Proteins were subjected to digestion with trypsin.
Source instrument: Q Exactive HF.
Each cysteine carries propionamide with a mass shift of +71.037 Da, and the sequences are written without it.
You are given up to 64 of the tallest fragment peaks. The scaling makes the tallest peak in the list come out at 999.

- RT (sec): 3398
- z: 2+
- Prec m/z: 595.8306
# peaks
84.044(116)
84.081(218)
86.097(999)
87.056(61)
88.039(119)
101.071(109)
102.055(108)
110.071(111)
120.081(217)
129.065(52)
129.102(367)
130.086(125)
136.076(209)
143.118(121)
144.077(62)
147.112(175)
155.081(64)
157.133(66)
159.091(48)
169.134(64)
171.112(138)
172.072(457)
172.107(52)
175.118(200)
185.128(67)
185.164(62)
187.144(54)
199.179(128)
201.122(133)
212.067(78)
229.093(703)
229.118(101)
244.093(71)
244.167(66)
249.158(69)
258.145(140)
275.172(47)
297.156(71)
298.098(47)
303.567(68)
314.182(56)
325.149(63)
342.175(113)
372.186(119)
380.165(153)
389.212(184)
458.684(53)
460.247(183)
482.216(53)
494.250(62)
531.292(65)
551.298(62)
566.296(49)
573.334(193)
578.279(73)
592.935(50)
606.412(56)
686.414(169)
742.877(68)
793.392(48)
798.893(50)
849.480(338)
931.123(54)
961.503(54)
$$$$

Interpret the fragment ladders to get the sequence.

The 2+ precursor at m/z 595.8306 corresponds to a neutral mass of 1189.647 Da.

y ions: C-terminus first, starting mass water plus a proton (19.018):
y1 147.112: +128.094 = K
y2 275.172: +128.060 = Q
y3 389.212: +114.040 = N
y4 460.247: +71.035 = A
y5 573.334: +113.087 = L/I
y6 686.414: +113.080 = L/I
y7 849.480: +163.066 = Y
Last y -> MH+ (whole peptide): 341.17 = an open gap

From a start of one proton (1.007), the b ions read from the N-terminal end:
b2 172.072: +171.065 = a mass that would fit G + N
b3 229.093: +57.021 = G
b4 342.175: +113.082 = L/I

Together the steps give {171.065}GLYLLANQK, with each open stretch written as its mass. Any L could be I.

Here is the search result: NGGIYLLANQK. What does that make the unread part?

171.065 Da is NG, whose residues add up to 171.064.
The peptide's calculated mass is 1189.646 Da.

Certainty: very high
Peak annotations: imm. Q-NH3 84.044, imm. K-NH3 84.081, imm. L/I 86.097, a1+ 87.056, imm. Q 101.071, y1-H2O+ 129.102, y1-NH3+ 130.086, imm. Y 136.076, internal-GI-CO 143.118, a2+ 144.077, y1+ 147.112, internal-LA-CO 157.133, internal-GI 171.112, b2+ 172.072, internal-LA 185.128, b3-NH3+ 212.067, b3+ 229.093, y2-NH3+ 258.145, y2+ 275.172, a4+ 314.182, b4-NH3+ 325.149, b4+ 342.175, y3-NH3+ 372.186, y3+ 389.212, y4+ 460.247, y5+ 573.334, y6+ 686.414, y7+ 849.480